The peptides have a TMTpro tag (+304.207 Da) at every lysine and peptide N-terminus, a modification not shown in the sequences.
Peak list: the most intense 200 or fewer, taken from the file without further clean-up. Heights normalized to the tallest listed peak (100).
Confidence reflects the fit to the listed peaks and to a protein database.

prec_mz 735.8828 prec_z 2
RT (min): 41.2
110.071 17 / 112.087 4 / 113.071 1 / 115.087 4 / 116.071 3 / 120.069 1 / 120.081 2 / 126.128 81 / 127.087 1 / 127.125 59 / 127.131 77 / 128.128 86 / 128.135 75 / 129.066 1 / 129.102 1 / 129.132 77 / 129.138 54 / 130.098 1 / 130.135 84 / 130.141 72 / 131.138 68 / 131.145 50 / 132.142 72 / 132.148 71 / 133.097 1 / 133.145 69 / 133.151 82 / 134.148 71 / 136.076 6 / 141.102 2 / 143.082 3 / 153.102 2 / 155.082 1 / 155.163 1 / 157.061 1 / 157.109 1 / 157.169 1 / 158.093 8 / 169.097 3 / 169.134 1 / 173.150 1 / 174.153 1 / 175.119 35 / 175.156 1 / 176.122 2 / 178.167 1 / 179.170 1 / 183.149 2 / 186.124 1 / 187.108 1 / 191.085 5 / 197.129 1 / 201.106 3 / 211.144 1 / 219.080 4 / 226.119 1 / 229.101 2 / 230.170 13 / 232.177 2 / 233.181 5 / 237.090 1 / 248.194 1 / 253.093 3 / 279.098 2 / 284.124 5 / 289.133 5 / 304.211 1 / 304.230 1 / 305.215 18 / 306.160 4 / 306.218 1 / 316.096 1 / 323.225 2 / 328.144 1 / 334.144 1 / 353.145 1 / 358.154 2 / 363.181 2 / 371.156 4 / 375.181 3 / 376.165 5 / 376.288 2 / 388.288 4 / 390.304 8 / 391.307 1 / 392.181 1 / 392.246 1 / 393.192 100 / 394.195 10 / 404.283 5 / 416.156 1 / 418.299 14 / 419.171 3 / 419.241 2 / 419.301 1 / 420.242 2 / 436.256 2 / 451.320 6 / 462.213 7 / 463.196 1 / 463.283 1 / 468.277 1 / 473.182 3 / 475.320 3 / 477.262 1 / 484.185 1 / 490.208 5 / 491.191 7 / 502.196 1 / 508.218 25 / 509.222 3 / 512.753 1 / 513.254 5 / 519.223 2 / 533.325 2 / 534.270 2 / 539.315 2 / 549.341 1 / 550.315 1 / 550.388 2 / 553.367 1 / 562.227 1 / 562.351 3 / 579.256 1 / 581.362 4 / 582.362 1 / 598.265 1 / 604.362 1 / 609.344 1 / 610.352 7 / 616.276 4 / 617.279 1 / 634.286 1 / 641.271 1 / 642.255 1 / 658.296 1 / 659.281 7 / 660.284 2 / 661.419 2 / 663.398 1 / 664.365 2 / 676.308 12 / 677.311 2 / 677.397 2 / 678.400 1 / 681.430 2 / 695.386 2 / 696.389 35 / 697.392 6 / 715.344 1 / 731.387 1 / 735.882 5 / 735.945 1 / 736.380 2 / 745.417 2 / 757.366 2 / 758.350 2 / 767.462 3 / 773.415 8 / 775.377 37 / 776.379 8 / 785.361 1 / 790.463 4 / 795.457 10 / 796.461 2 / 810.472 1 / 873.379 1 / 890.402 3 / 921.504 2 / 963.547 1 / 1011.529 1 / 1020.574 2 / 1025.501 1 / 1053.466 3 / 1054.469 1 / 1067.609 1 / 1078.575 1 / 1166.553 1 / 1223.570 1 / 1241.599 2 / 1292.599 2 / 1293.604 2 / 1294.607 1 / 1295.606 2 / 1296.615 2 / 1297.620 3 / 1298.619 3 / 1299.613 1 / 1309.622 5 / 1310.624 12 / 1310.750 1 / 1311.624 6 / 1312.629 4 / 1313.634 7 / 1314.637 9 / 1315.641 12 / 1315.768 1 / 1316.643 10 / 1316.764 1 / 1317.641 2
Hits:
1. LYDVPAN[Deamidated]SMR (confidence 0.99)
Mods: deamidation on N7
Explained intensity: 84%
From protein: Mitotic checkpoint protein BUB3 (BUB3, O43684)
Stretches of unproven order: none
Identified fragments: 112.087 (immonium R-NH3); 126.128 (reporter); 127.125 (reporter); 127.131 (reporter); 128.128 (reporter); 128.135 (reporter); 129.132 (reporter); 129.138 (reporter); 130.135 (reporter); 130.141 (reporter); 131.138 (reporter); 131.145 (reporter); 132.142 (reporter); 132.148 (reporter); 133.145 (reporter); 133.151 (reporter); 134.148 (reporter); 136.076 (immonium Y); 141.102 (PA-CO internal); 157.109 (y1-H2O); 158.093 (y1-NH3); 169.097 (PA internal); 169.134 (VP-CO internal); 175.119 (y1); 176.122 (y1 M+1); 191.085 (SM-CO internal); 197.129 (VP internal); 219.080 (SM internal); 279.098 (YD internal); 284.124 (PAN[Deamidated] internal); 289.133 (y2-NH3); 305.215 (intact tag); 306.160 (y2); 306.218 (intact tag M+1); 371.156 (PAN[Deamidated]S internal); 375.181 (y3-H2O); 376.165 (y3-NH3); 390.304 (a1); 391.307 (a1 M+1); 393.192 (y3); 394.195 (y3 M+1); 418.299 (b1); 419.301 (b1 M+1); 490.208 (y4-H2O); 491.191 (y4-NH3); 502.196 (PAN[Deamidated]SM internal); 508.218 (y4); 509.222 (y4 M+1); 553.367 (a2); 562.227 (y5-NH3); 579.256 (y5); 581.362 (b2); 582.362 (b2 M+1); 658.296 (y6-H2O); 659.281 (y6-NH3); 660.284 (y6-NH3 M+1); 676.308 (y6); 677.311 (y6 M+1); 696.389 (b3); 697.392 (b3 M+1); 735.882 (parent++); 736.380 (parent++ M+1); 757.366 (y7-H2O); 758.350 (y7-NH3); 767.462 (a4); 775.377 (y7); 776.379 (y7 M+1); 795.457 (b4); 796.461 (b4 M+1); 873.379 (y8-NH3); 890.402 (y8); 963.547 (b6); 1053.466 (y9); 1054.469 (y9 M+1); 1078.575 (b7)

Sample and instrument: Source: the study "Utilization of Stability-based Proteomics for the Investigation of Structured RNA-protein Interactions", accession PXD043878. organism=Homo sapiens. The sample: strain: LNCaP; material: nuclear lysate. For digestion, trypsin was used. The mass spectrometer used was Orbitrap Exploris 480, with HCD as the fragmentation method.